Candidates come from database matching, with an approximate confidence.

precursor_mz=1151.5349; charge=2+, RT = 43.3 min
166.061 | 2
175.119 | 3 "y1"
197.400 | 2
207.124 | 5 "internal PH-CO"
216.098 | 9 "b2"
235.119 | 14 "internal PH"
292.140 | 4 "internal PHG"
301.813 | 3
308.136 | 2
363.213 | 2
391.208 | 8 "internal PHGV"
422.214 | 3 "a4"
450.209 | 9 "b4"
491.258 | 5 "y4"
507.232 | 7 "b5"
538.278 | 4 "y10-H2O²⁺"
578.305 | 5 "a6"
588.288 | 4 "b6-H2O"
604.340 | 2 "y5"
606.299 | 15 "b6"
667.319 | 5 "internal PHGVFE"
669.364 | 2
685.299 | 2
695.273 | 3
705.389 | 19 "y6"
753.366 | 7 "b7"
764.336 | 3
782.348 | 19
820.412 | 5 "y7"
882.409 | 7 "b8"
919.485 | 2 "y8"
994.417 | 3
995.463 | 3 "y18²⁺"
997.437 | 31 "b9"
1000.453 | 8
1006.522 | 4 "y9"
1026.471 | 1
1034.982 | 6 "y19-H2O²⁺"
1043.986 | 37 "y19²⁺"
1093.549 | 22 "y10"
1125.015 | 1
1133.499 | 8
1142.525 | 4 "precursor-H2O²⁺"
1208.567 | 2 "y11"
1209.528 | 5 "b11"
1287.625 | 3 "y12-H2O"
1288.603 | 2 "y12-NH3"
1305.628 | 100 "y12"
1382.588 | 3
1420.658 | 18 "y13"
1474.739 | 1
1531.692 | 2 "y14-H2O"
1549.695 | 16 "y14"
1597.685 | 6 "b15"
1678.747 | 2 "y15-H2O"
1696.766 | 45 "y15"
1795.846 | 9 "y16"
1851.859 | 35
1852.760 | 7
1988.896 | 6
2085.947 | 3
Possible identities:
1. SQPHGVFEDPDSSVDTLSQTR	almost certain, 99%
Mods: none
Backbone bonds with an ion: 17 of 20
From protein: IMP-specific 5'-nucleotidase 1 (SMACR_05391, A0A8S8ZNF0)
Protein positions: 35-55
Taxon: Sordaria macrospora
Precursor neutral mass: 2301.055 Da
Residues whose order the peaks leave open: S1-Q2, S18-T20

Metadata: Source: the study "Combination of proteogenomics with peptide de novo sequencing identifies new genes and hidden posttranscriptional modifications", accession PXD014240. Sample from Sordaria macrospora. The sample: strain: R19027 (wild type); genotype: wild type; genome: PRJNA391581; material: mycelium; time: 7 days; medium: BMM liquid medium; method: trypsin digestion, pH 8. enzyme=trypsin.